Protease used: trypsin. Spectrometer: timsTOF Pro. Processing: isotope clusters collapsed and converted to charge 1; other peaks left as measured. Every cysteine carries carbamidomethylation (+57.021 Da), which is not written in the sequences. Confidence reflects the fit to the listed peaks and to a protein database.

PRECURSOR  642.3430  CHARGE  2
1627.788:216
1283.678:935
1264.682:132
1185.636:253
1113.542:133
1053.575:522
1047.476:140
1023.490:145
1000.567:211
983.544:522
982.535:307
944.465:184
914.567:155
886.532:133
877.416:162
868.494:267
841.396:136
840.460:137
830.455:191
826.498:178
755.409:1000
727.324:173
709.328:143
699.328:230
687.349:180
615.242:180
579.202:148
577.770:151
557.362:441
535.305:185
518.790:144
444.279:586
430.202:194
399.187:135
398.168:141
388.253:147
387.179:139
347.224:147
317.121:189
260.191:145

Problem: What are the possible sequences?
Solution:
* VMANLGYFQLK - 99%

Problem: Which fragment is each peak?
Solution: 388.25 is y(3), 755.41 is y(6), 868.49 is y(7), 982.54 is y(8), 1053.58 is y(9), 1283.68 is precursor

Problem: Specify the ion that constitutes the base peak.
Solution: The ion y(6) accounts for m/z 755.409: the last 6 residues (GYFQLK), charge 1+.